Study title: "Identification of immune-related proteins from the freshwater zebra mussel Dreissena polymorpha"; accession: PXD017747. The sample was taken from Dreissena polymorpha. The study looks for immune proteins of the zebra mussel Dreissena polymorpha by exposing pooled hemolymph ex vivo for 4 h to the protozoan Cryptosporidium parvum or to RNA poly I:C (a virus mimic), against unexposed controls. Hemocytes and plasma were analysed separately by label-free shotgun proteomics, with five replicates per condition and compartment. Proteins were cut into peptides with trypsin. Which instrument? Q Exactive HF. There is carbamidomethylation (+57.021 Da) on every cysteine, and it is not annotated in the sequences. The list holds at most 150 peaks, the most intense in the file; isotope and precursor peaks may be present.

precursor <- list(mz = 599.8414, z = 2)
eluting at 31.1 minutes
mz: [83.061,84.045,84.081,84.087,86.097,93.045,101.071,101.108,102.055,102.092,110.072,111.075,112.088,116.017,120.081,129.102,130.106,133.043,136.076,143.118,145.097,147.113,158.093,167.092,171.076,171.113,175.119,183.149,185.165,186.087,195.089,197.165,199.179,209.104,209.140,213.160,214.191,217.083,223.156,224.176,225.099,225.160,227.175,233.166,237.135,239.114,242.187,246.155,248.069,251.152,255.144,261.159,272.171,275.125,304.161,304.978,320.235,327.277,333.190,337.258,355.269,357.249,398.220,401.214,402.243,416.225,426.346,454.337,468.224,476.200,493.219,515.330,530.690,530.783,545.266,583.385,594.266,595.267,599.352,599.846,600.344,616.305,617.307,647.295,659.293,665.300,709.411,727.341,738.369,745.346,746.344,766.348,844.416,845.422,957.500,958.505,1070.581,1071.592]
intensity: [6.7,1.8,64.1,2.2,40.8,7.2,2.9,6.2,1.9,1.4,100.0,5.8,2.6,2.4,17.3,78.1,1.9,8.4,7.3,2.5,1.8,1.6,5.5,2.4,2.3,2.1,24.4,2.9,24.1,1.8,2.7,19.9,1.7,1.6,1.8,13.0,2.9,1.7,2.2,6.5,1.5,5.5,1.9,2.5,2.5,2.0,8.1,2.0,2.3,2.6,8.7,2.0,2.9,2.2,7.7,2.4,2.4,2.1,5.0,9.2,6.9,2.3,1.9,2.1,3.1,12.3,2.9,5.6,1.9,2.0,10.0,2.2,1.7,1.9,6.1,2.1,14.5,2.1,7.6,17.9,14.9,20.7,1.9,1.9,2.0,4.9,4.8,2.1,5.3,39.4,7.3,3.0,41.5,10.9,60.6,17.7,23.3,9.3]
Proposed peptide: KLLVEAEGSPR
Assignment confidence: confident, 99%
Runners-up: none close
PTMs: none
Chemical formula: C52H91N15O17
Calculated mass: 1197.6717 Da
Precursor mass error: -2.9 ppm
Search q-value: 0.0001
Order not fixed by the main ion series: G8-S9
Assigned peaks: immonium E-H2O 84.045 | immonium K-NH3 84.081 | immonium L/I 86.097 | a1 101.108 | immonium E 102.055 | immonium R-NH3 112.088 | y1-NH3 158.093 | y1 175.119 | LV-CO internal 185.165 | LL-CO internal 199.179 | LV internal 213.160 | a2 214.191 | b2-H2O 224.176 | b2-NH3 225.160 | LL internal 227.175 | b2 242.187 | y2-NH3 255.144 | y2 272.171 | a3 327.277 | b3-H2O 337.258 | b3 355.269 | y4 416.225 | a4 426.346 | b4 454.337 | y5 545.266 | b5 583.385 | p++ 599.846 | p++ isotope 600.344 | y6 616.305 | y6 isotope 617.307 | y7-H2O 727.341 | y7 745.346 | y7 isotope 746.344 | y8 844.416 | y8 isotope 845.422 | y9 957.500 | y9 isotope 958.505 | y10 1070.581 | y10 isotope 1071.592